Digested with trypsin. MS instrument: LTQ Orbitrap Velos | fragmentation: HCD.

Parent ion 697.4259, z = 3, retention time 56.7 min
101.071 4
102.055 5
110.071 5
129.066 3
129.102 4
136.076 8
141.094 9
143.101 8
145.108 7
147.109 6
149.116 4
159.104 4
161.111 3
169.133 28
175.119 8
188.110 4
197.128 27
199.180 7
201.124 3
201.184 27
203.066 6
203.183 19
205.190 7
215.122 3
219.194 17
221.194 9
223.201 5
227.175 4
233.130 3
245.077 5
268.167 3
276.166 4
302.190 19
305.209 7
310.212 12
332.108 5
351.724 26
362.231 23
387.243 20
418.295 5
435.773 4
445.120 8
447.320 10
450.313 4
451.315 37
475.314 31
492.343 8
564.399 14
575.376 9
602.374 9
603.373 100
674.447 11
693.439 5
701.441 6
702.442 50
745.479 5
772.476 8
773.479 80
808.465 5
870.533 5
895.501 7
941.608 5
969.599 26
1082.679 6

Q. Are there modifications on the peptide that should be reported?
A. Yes. What should be reported: an iTRAQ 8-plex tag on the N-terminus and an iTRAQ 8-plex tag on K14.

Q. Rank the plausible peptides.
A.
1. [iTRAQ8plex]-GLQVAPVLLSDELK[iTRAQ8plex] (0.99)

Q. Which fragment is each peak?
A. 451.315 is y1, 564.399 is y2, 693.439 is y3, 808.465 is y4, 895.501 is y5, 362.231 is b1, 475.314 is b2, 603.373 is b3, 702.442 is b4, 773.479 is b5, 870.533 is b6, 969.599 is b7, 1082.679 is b8, 447.320 is a2, 575.376 is a3, 674.447 is a4, 745.479 is a5, 941.608 is a7, 169.133 is int PV-28, 197.128 is int PV, 199.180 is int LL-28, 201.124 is int LS, 203.066 is int SD, 227.175 is int LL, 245.077 is int DE, 268.167 is int VAP, 310.212 is int PVL, 332.108 is int SDE, 101.071 is imm Q, 102.055 is imm E, 305.209 is intact tag

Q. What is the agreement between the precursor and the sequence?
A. The mass error is -2.4 ppm, as the calculated m/z is 697.4275.